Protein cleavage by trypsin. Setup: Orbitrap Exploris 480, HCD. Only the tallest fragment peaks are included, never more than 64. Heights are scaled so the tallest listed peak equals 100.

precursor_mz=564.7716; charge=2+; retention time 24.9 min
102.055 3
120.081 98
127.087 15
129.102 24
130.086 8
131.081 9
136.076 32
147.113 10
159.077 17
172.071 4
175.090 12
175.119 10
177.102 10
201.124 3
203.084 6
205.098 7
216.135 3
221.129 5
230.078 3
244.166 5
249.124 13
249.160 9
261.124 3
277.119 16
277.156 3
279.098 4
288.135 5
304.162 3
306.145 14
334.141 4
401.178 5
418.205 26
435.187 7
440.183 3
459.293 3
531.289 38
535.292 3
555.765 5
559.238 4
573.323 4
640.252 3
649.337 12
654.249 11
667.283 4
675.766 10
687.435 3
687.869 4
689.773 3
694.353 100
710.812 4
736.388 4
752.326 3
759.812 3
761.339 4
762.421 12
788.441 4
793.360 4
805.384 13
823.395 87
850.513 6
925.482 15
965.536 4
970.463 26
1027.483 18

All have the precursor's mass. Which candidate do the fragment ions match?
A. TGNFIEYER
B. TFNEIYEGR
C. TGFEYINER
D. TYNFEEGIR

Candidate C, TGFEYINER.

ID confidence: 0.99
Matched peaks: imm. E (102.055); imm. F (120.081); a2 (131.081); imm. Y (136.076); b2 (159.077); y1 (175.119); internal GF-CO (177.102); internal GF (205.098); internal FE-CO (249.124); internal YI-CO (249.160); internal FE (277.119); internal YI (277.156); b3-H2O (288.135); y2 (304.162); b3 (306.145); internal GFE (334.141); y3-NH3 (401.178); y3 (418.205); b4 (435.187); internal FEY (440.183); y4 (531.289); prec-H2O^2 (555.765); y5 (694.353); y6-H2O (805.384); y6 (823.395); y7 (970.463); y8 (1027.483)